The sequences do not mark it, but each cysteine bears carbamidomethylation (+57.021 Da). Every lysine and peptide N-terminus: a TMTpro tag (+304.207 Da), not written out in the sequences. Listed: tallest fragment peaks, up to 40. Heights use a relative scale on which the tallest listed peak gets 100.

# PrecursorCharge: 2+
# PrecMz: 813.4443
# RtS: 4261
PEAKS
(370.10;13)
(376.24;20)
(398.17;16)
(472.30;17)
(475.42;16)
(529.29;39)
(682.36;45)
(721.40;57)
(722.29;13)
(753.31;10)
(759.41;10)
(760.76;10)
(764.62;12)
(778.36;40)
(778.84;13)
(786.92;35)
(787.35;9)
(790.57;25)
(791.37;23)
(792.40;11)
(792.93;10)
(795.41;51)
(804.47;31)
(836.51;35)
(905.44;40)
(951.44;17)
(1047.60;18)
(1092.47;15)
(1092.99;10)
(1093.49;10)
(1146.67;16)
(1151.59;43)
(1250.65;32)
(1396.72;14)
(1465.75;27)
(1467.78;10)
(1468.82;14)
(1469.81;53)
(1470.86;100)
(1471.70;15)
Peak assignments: 721.40: y7; 836.51: y8 +D; 951.44: y9 +D; 1151.59: y11 +TV; 1250.65: y12 +V; 376.24: b1 +A; 475.42: b2 +V; 790.57: b5 +TVD; 905.44: b6 +D; 1047.60: b8 +AA; 1146.67: b9 +V; 804.47: precursor-H2O 2+; 722.29: y7 iso1
Candidate: AVTVDDAAVFTGR, 0.99
Modified residues: only the fixed ones; Formula: C65[13C]7H117N17[15N]2O23; Calculated monoisotopic mass: 1624.8745 Da; Precursor mass error: -0.3 ppm; From protein: Oxidoreductase (KY5_6929, A0A291QK96); Taxon: Streptomyces formicae

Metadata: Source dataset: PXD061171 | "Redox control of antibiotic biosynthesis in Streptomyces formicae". This one is from Streptomyces formicae. Sample conditions: material: whole-cell biomass; medium: SFM agar; time: 5 days growth. Protease: trypsin. Fragmentation: CID; instrument: Orbitrap Eclipse. Low-resolution MS/MS; allow 0.5 m/z on fragment masses.